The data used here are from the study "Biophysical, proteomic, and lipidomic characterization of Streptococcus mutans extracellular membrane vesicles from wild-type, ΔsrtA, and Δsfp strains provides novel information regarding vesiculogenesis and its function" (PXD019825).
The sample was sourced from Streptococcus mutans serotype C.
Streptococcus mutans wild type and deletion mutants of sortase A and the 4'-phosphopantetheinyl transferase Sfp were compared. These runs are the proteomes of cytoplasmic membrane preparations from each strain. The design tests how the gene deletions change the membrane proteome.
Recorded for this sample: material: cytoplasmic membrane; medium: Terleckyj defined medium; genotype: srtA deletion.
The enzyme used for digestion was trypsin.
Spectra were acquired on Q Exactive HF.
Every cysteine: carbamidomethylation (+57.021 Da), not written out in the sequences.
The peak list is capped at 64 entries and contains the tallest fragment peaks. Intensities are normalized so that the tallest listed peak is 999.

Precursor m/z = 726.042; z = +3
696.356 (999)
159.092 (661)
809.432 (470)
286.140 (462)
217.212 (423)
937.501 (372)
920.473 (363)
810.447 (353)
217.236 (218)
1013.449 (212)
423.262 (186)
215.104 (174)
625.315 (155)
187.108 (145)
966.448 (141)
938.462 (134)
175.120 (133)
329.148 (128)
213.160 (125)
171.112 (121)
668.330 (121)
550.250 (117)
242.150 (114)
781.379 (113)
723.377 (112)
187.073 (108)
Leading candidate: VDAVDNVNADLLQIASDYLK (high)
Elemental formula: C95H154N24O34
Matched intensity: 62%
Cleavages seen: 8 of 19
Protein's organism: Streptococcus mutans
Observed mass: 2175.104 Da
Residues whose order the peaks leave open: V1-D2, V4-D10, S16-D17, Y18-K20
Peak labels:
696.356 (999) "y6"
159.092 (661) "none"
809.432 (470) "y7"
286.140 (462) "b3"
217.212 (423) "none"
937.501 (372) "y8"
920.473 (363) "y8-NH3"
810.447 (353) "none"
217.236 (218) "none"
1013.449 (212) "b10"
423.262 (186) "y3"
215.104 (174) "b2"
625.315 (155) "y5"
187.108 (145) "a2"
966.448 (141) "none"
938.462 (134) "none"
175.120 (133) "none"
329.148 (128) "int(VDN)"
213.160 (125) "none"
171.112 (121) "int(AV)"
668.330 (121) "none"
550.250 (117) "none"
242.150 (114) "int(LQ)"
781.379 (113) "none"
723.377 (112) "y13-H2O++"
187.073 (108) "int(DA)"